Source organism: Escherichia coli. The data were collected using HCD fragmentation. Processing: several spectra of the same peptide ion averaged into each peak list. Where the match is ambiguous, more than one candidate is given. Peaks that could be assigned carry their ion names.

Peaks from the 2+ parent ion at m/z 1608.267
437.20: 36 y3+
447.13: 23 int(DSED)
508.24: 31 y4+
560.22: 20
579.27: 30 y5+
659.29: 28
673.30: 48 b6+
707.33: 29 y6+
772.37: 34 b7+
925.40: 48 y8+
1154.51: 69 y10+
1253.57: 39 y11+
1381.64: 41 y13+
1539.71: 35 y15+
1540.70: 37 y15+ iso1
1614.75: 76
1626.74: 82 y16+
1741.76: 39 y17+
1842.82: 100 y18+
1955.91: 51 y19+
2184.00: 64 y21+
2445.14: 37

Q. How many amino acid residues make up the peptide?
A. Residue count: 30.

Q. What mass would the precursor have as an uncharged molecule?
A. Take the m/z, subtract 1.00728, multiply what remains by 2, and you get 3214.519 Da.

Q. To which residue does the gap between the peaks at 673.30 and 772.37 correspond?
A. The observed gap, 99.07, agrees with the residue mass of valine (V), 99.07.

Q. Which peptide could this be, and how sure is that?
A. LLDSEDVFIDLLTDSGTGAVTQSMQAAMMR
Confidence: high, 99%

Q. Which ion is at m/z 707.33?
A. That's y6+ at m/z 707.33, in other words the last 6 residues (QAAMMR), charge 1+.

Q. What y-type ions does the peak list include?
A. y3, y4, y5, y6, y8, y10, y11, y13, y15, y16, y17, y18, y19 and y21.

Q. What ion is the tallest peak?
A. At m/z 1842.82: y18+, corresponding to the last 18 residues (TDSGTGAVTQSMQAAMMR), charge 1+.